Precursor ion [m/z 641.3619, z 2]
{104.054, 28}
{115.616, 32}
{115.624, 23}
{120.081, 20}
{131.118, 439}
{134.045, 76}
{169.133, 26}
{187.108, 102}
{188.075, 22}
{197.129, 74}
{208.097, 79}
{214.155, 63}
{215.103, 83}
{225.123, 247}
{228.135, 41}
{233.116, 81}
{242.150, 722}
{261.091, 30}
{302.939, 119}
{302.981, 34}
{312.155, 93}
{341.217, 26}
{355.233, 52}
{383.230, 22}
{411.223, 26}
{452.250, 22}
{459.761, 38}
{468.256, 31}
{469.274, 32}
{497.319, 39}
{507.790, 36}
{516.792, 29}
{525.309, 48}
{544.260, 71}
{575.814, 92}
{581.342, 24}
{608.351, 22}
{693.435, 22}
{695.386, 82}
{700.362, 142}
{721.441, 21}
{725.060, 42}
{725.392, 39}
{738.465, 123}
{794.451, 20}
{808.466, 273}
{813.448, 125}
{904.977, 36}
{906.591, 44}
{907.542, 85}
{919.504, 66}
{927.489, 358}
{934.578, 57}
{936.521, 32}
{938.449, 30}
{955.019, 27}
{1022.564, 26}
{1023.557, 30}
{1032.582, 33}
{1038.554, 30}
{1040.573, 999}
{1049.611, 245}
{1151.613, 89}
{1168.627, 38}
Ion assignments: y1 (134.045), y2 (233.116), y5 (544.260), y6 (700.362), y7 (813.448), y8 (927.489), y9 (1040.573), y10 (1168.627), b2 (242.150), b3 (355.233), b4 (469.274), b6 (738.465), b8 (934.578), b9 (1049.611), b9^2 (525.309), y2-H2O (215.103), y9-H2O (1022.564), y9-NH3 (1023.557), y10-NH3 (1151.613), y10-H2O^2 (575.814), b2-NH3 (225.123), b4-NH3 (452.250), b6-NH3 (721.441), b9-NH3 (1032.582), b9-NH3^2 (516.792), a2 (214.155), a8 (906.591), internal PV-CO (169.133), internal PV (197.129), internal LN (228.135), internal PVD (312.155), internal LNL (341.217), internal PVDV (411.223), internal RPVD (468.256), internal LNLR (497.319)
Possible identities:
1) LQLNLRPVDVD - 99%
PTMs: none | Formula: C56H96N16O18 | Monoisotopic mass: 1280.7089 Da | Precursor mass error: +0.3 ppm | Explained intensity: 70% | Cleavages seen: 9 of 10 | Order not fixed by the main ion series: P7-V8

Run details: Material from Homo sapiens was analysed. Affinity purification–mass spectrometry to identify interaction partners of the histone acetyltransferase KAT6A. FLAG-HA-tagged wild-type KAT6A, a winged helix WH1 KQ-AA DNA-binding mutant and a FLAG-HA-GFP control were stably expressed in HEK293 cells and immunoprecipitated, in biological triplicates. Sample conditions: strain: HEK293; material: cells; extract: FLAG immunoprecipitation. Peptides were generated by digestion with trypsin. Instrument = Q Exactive HF; fragmentation = HCD.